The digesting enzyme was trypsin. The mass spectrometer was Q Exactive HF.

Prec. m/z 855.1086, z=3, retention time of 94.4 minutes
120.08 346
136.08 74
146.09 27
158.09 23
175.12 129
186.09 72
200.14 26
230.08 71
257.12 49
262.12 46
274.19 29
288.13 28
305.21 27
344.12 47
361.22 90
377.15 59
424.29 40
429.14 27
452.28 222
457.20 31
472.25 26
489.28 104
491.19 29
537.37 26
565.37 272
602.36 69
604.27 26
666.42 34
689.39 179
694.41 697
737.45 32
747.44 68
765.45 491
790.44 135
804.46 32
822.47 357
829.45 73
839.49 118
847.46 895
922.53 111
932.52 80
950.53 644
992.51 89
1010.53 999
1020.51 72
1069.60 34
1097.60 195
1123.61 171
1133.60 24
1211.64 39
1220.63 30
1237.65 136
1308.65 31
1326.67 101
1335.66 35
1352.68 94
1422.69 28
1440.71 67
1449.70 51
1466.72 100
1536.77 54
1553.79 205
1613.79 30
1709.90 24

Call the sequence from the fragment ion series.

The precursor at m/z 855.1086 with charge 3+ has a neutral mass of 2562.304 Da.

The y ladder begins at 19.018 (water plus a proton) and is read from the C-terminus:
y1 175.12: +156.10 = R
y2 274.19: +99.07 = V
y3 361.22: +87.03 = S
y4 489.28: +128.06 = Q
y5 602.36: +113.08 = L/I
y6 689.39: +87.03 = S
y7 790.44: +101.05 = T
y8 847.46: +57.02 = G
y9 1010.53: +163.07 = Y
y10 1123.61: +113.08 = L/I
y11 1237.65: +114.04 = N
y12 1352.68: +115.03 = D
y13 1466.72: +114.04 = N
y14 1613.79: +147.07 = F
Step from the final y ion to the whole peptide (MH+): 949.52 = a stretch of undetermined residues

b series, N-terminal end first, starting from the mass of a proton (1.007):
b1 452.28: +451.27 = F with the terminal +304.21
b2 565.37: +113.09 = L/I
b3 694.41: +129.04 = E
b4 765.45: +71.04 = A
b5 822.47: +57.02 = G
b6 950.53: +128.06 = Q
b7 1097.60: +147.07 = F
b8 1211.64: +114.04 = N
b9 1326.67: +115.03 = D
b10 1440.71: +114.04 = N
b11 1553.79: +113.08 = L/I

Matched peptide: [+304.2071]-FIEAGQFNDNLYGTSIQSVR. Calculated mass: 2562.304 Da. Caveat: nothing in these steps tells L from I.

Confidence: near certain
Matched peaks: 120.08 is immonium F, 136.08 is immonium Y, 158.09 is y1-NH3, 175.12 is y1, 186.09 is internal-GQ, 230.08 is internal-ND, 257.12 is internal-AGQ, 262.12 is internal-FN, 274.19 is y2, 305.21 is cleaved tag, 344.12 is internal-NDN, 361.22 is y3, 377.15 is internal-FND, 424.29 is a1, 452.28 is b1, 457.20 is internal-NDNL, 472.25 is y4-NH3, 489.28 is y4, 491.19 is internal-FNDN, 537.37 is a2, 565.37 is b2, 602.36 is y5, 666.42 is a3, 689.39 is y6, 694.41 is b3, 737.45 is a4, 747.44 is b4-H2O, 765.45 is b4, 790.44 is y7, 804.46 is b5-H2O, 822.47 is b5, 829.45 is y8-H2O, 847.46 is y8, 922.53 is a6, 932.52 is b6-H2O, 950.53 is b6, 992.51 is y9-H2O, 1010.53 is y9, 1069.60 is a7, 1097.60 is b7, 1123.61 is y10, 1211.64 is b8, 1220.63 is y11-NH3, 1237.65 is y11, 1308.65 is b9-H2O, 1326.67 is b9, 1335.66 is y12-NH3, 1352.68 is y12, 1422.69 is b10-H2O, 1440.71 is b10, 1449.70 is y13-NH3, 1466.72 is y13, 1536.77 is b11-NH3, 1553.79 is b11, 1613.79 is y14